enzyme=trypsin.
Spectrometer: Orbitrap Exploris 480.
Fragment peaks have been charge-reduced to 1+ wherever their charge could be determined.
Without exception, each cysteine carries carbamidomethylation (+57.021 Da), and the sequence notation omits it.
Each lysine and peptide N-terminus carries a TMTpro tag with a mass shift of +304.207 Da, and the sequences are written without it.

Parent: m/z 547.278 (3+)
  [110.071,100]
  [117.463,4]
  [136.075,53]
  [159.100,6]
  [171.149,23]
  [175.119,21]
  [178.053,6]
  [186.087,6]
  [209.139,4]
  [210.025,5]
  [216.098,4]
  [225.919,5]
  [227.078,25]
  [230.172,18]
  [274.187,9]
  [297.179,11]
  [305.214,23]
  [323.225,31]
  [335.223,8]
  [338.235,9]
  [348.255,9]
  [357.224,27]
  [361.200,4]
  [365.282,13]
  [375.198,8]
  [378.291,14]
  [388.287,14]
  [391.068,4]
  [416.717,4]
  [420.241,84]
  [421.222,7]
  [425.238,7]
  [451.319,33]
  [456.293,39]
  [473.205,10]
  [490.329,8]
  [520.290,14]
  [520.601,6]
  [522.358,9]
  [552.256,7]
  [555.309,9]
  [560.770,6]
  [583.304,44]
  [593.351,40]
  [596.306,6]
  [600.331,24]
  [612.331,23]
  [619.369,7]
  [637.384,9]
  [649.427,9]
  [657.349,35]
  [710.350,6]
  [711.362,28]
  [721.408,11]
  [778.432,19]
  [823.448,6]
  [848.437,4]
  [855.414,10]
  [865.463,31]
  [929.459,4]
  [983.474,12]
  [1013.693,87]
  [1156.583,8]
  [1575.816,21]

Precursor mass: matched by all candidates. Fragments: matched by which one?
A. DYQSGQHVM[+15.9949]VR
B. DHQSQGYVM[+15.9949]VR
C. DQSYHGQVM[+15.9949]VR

A, sequence DYQSGQHVM[+15.9949]VR.

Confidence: confident
Ion assignments: 110.071 (H immonium) | 136.075 (Y immonium) | 175.119 (y(1)) | 274.187 (y(2)) | 305.214 (tag ion) | 357.224 (y(3)-64) | 420.241 (b(1)) | 421.222 (y(3)) | 456.293 (y(4)-64) | 520.290 (y(4)) | 552.256 (b(7)-17^2+) | 555.309 (a(2)) | 560.770 (b(7)^2+) | 583.304 (b(2)) | 593.351 (y(5)-64) | 657.349 (y(5)) | 711.362 (b(3)) | 721.408 (y(6)-64) | 778.432 (y(7)-64) | 855.414 (b(5)) | 865.463 (y(8)-64) | 929.459 (y(8)) | 983.474 (b(6)) | 1156.583 (y(10)-64)